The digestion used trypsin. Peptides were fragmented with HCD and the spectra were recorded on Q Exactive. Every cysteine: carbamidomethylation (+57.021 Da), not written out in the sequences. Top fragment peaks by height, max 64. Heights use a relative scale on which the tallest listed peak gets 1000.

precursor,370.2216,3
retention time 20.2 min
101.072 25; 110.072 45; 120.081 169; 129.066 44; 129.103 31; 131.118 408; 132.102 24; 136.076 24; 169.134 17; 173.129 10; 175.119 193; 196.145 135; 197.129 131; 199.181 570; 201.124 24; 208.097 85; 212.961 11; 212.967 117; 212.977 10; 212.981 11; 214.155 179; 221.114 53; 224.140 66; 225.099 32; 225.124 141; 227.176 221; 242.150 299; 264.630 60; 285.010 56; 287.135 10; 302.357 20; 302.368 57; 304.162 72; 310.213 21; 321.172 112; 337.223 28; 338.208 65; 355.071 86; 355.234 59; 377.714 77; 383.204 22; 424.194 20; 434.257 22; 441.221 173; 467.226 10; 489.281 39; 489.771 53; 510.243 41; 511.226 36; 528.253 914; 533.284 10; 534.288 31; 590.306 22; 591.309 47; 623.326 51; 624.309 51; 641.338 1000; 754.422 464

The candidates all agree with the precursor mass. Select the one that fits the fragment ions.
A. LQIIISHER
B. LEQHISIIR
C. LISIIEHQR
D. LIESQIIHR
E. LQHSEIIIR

Best fit: A

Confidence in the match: confident
Matched peaks: 101.072 -> Imm-Q | 110.072 -> Imm-H | 173.129 -> internal IS-28 | 175.119 -> y1 | 199.181 -> internal II-28 | 201.124 -> internal IS | 214.155 -> a2 | 221.114 -> y3(2+) | 224.140 -> b2-18 | 225.099 -> internal SH | 225.124 -> b2-17 | 227.176 -> internal II | 242.150 -> b2 | 264.630 -> y4(2+) | 287.135 -> y2-17 | 304.162 -> y2 | 321.172 -> y5(2+) | 337.223 -> b3-18 | 338.208 -> b3-17 | 355.234 -> b3 | 377.714 -> y6(2+) | 424.194 -> y3-17 | 434.257 -> y7(2+) | 441.221 -> y3 | 467.226 -> internal ISHE | 489.281 -> y8-18(2+) | 489.771 -> y8-17(2+) | 510.243 -> y4-18 | 511.226 -> y4-17 | 528.253 -> y4 | 623.326 -> y5-18 | 624.309 -> y5-17 | 641.338 -> y5 | 754.422 -> y6